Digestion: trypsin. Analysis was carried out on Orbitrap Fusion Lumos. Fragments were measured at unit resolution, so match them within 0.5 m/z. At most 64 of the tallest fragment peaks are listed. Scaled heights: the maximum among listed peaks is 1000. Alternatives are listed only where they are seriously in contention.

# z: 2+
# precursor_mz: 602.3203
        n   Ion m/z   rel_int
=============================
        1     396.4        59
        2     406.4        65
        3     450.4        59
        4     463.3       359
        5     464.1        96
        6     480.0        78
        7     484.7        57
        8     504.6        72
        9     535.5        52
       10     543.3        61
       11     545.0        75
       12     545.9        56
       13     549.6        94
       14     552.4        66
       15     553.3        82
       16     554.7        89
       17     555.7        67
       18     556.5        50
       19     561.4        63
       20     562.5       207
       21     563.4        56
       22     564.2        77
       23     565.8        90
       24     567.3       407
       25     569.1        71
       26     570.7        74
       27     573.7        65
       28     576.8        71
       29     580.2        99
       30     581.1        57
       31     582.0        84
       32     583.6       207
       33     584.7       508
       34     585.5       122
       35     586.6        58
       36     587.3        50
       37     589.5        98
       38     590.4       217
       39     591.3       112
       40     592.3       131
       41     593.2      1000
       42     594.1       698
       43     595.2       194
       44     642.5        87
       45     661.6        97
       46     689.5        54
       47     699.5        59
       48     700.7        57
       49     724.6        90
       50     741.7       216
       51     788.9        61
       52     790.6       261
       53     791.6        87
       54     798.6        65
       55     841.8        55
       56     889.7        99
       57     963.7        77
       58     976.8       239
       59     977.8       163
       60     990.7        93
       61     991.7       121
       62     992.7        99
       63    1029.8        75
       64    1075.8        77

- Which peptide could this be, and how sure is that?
  INSVEVVGSGSR
How sure: 99%

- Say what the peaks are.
  593.2 (precursor-18^2+); 463.3 (y5); 790.6 (y8); 976.8 (y10); 741.7 (b7); 562.5 (y6); 977.8 (y10 isotope); 889.7 (y9); 661.6 (y7); 464.1 (y5 isotope); 724.6 (b7-17); 791.6 (y8 isotope); 642.5 (b6); 1029.8 (b11); 798.6 (b8); 406.4 (y4); 396.4 (b4-18); 563.4 (y6 isotope)

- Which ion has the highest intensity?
  Peak m/z 593.2 -> precursor-18^2+: the whole peptide after loss of water.